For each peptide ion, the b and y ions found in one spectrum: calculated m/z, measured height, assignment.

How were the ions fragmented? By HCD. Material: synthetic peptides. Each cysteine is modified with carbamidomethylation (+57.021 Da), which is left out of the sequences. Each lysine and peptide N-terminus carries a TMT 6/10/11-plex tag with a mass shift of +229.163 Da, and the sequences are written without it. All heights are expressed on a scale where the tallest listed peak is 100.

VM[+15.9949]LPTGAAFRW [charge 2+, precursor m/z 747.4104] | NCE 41
205.097 5 y1
329.239 82 b1
361.198 7 y2
476.274 31 b2
508.267 7 y3
579.304 8 y4
589.358 25 b3
650.341 6 y5
707.362 44 y6
808.410 10 y7
844.480 15 b6
905.463 100 y8
915.517 52 b7
986.554 10 b8
1018.547 30 y9

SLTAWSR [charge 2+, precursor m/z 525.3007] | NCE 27
175.119 100 y1
262.151 11 y2
317.202 30 b1
430.286 22 b2
519.267 12 y4
531.334 40 b3
602.371 96 b4
620.315 27 y5
733.399 24 y6
788.450 63 b5
875.482 48 b6

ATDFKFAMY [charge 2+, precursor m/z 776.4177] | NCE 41
182.081 2 y1
301.207 24 b1
313.122 2 y2
402.255 11 b2
511.308 24 b5++
517.282 100 b3
518.280 11 y6++
584.842 26 b6++
620.361 21 b7++
664.350 22 b4
685.881 3 b8++
888.485 6 y5
1021.608 1 b5
1035.553 11 y6
1150.580 2 y7
1251.628 4 y8